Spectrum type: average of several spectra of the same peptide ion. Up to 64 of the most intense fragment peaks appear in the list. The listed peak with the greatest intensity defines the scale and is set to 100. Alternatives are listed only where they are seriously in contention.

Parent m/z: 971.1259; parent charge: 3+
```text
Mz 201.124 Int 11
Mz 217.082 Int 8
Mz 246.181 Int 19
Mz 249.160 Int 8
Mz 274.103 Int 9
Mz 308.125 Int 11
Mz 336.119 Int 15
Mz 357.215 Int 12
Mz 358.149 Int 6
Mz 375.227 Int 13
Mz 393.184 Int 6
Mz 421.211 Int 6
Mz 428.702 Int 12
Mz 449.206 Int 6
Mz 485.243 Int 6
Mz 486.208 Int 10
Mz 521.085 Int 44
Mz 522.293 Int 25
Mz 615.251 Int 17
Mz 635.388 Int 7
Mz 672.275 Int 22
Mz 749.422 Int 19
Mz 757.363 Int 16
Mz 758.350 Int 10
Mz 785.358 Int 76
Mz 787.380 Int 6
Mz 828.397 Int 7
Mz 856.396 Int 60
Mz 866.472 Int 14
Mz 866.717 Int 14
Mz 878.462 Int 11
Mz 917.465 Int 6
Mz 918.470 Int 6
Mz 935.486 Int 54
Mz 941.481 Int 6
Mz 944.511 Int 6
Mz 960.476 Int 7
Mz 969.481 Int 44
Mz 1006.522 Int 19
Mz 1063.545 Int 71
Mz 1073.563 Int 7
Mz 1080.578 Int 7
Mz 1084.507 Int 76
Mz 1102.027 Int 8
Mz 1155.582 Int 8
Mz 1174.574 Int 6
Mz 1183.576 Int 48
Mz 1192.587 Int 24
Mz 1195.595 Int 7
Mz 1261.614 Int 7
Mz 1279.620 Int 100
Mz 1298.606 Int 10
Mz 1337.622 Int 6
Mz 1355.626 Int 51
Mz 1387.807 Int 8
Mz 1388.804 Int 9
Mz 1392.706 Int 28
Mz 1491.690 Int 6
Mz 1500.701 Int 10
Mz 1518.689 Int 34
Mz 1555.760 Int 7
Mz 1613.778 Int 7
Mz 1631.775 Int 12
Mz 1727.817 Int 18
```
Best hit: HGYQEGIALDVN[Deamidated]GYISEGAGEN[Deamidated]LFEVK
Chance of being right: 99%
Molecular formula: C129H191N31O46
Calculated monoisotopic mass: 2910.3559 Da
Protein's organism: Escherichia coli
Assigned peaks: 201.124 (IS internal), 217.082 (SE internal), 246.181 (y2), 274.103 (SEG internal), 336.119 (N[Deamidated]GY internal), 357.215 (y3-H2O), 358.149 (b3), 375.227 (y3), 393.184 (b7^2), 421.211 (GYIS internal), 428.702 (b8^2), 449.206 (N[Deamidated]GYI internal), 485.243 (b9^2), 486.208 (b4), 522.293 (y4), 615.251 (b5), 672.275 (b6), 757.363 (a7), 785.358 (b7), 828.397 (a8), 856.396 (b8), 941.481 (a9), 969.481 (b9), 1084.507 (b10), 1155.582 (a11), 1183.576 (b11), 1298.606 (b12), 1337.622 (b13-H2O), 1355.626 (b13), 1518.689 (b14), 1613.778 (y15), 1631.775 (b15)

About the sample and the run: The sample was prepared from Escherichia coli. Fragmented by HCD.